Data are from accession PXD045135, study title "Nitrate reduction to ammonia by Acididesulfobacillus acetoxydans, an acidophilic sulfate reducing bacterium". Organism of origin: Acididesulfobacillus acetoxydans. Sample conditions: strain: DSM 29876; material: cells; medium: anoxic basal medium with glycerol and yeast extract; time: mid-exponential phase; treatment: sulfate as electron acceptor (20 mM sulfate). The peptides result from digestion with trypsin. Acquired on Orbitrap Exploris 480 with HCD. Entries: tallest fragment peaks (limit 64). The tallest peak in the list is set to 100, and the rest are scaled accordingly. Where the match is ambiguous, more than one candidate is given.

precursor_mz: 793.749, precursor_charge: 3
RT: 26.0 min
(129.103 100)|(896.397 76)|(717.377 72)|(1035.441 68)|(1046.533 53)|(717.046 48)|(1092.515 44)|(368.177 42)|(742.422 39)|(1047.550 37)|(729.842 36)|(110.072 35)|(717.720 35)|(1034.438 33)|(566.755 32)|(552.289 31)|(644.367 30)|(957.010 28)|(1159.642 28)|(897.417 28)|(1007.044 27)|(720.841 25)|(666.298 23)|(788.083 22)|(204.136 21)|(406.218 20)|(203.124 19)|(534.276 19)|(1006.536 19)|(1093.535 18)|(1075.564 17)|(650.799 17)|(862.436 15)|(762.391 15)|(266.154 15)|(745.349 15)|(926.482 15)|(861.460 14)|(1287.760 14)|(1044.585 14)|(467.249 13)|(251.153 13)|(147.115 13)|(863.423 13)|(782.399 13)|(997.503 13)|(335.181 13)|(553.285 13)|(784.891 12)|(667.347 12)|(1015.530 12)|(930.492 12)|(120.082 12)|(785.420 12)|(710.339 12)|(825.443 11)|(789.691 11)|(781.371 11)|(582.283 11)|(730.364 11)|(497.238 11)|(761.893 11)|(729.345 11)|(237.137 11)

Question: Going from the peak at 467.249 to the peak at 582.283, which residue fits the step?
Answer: That is a gap of 115.034, so it matches aspartate (D) (residue mass 115.027).

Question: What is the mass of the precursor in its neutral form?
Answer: That works out to 2378.225 Da: (m/z − 1.00728) × 3.

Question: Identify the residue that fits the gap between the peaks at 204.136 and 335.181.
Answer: They sit 131.045 apart, and that matches methionine (M) (residue mass 131.040).

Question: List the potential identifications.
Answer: {"MVHVDQADPVKIGQVEVQAMGK": 0.99}

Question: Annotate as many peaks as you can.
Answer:
* 110.072 = imm(H)
* 129.103 = y1-H2O
* 147.115 = y1
* 203.124 = a2
* 204.136 = y2
* 335.181 = y3
* 368.177 = b3
* 406.218 = y4
* 467.249 = b4
* 497.238 = b9++
* 534.276 = y5
* 582.283 = b5
* 644.367 = y12++
* 667.347 = b12++
* 710.339 = b6
* 717.046 = y20+++
* 717.377 = y20+++ isotope
* 742.422 = y14++
* 745.349 = y7-NH3
* 762.391 = y7
* 781.371 = b7
* 788.083 = prec-NH3+++
* 861.460 = y8
* 896.397 = b8
* 957.010 = y18++
* 1006.536 = y19++
* 1007.044 = y19++ isotope
* 1046.533 = y10
* 1092.515 = b10
* 1159.642 = y11